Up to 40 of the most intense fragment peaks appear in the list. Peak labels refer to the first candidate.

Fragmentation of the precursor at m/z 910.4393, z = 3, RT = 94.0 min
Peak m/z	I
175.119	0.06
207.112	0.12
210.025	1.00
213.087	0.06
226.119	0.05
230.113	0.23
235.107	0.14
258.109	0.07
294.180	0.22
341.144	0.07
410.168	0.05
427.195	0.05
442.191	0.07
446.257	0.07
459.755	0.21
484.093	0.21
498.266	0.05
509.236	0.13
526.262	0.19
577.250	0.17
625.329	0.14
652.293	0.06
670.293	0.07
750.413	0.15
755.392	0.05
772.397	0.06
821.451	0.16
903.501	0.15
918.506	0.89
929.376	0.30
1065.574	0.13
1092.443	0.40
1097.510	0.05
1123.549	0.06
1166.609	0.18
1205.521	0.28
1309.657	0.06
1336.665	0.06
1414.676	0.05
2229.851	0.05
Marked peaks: 294.18 y2; 750.41 y7; 821.45 y8; 918.51 y9; 459.76 y9(2+); 1065.57 y10; 1166.61 y11; 670.29 b7; 929.38 b10; 1092.44 b11; 1205.52 b12; 652.29 b7-H2O; 226.12 internal PAG; 230.11 internal TQ; 258.11 internal QE; 427.20 internal PAGSN; 526.26 internal PAGSNV
Sequence: GGSHMSLSGDYITQETFPAGSNVVFK, 90%
Modifications: none; Chemical formula: C120H181N31O40S; Calculated mass: 2728.2803 Da; Precursor error: +5.8 ppm; Explained intensity: 55%; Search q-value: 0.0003; Protein match: C4b-binding protein alpha chain-like isoform X1 (LOC106612146, A0ABM3FA09); Precursor neutral mass: 2728.296 Da; Residues the ladder does not order: G1-L7, S8-D10, T13-E15, G20-V24, F25-K26

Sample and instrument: Species of origin: Salmo salar. Conditions of this sample: material: blood plasma. Proteins were cut into peptides with trypsin. Instrument | Q Exactive.